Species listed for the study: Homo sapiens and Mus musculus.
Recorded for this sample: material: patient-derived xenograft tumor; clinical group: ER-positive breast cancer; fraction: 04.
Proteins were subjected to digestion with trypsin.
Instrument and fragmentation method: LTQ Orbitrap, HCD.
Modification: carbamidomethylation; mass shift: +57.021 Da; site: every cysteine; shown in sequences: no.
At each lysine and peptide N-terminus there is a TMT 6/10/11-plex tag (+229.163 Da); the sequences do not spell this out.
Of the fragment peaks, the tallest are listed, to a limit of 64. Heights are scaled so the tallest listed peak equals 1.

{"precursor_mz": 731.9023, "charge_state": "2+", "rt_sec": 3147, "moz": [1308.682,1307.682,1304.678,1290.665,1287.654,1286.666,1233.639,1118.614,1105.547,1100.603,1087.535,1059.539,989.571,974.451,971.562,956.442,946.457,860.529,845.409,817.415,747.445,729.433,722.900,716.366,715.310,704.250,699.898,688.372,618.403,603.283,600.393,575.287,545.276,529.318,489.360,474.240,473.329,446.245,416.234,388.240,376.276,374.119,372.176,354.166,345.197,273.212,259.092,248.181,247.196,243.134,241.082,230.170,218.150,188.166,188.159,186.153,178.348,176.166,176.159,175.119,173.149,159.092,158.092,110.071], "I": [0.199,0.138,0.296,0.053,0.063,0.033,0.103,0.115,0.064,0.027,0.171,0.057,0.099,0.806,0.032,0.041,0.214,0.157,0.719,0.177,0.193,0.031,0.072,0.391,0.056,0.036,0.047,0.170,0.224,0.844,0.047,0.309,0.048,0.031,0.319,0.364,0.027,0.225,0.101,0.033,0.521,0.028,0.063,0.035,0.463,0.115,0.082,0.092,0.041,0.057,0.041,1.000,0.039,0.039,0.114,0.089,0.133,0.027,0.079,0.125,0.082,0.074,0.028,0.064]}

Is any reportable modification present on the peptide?
None to report.

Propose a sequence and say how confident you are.
DEELEEIK
Certainty: 99%

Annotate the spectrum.
230.17 [whole tag], 241.08 [int EE-H2O], 243.13 [int EL], 259.09 [int EE], 345.20 [b1], 354.17 [int EEL-H2O], 372.18 [int EEL], 376.28 [y1], 446.25 [a2], 474.24 [b2], 489.36 [y2], 575.29 [a3], 600.39 [y3-H2O], 603.28 [b3], 618.40 [y3], 688.37 [a4], 716.37 [b4], 722.90 [precursor-H2O 2+], 729.43 [y4-H2O], 747.45 [y4], 817.42 [a5], 845.41 [b5], 860.53 [y5], 946.46 [a6], 956.44 [b6-H2O], 971.56 [y6-H2O], 974.45 [b6], 989.57 [y6], 1059.54 [a7], 1087.54 [b7], 1100.60 [y7-H2O], 1118.61 [y7]

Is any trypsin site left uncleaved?
Missed sites: 0.

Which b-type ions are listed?
b1, b2, b3, b4, b5, b6 and b7.

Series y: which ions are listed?
y1, y2, y3, y4, y5, y6 and y7.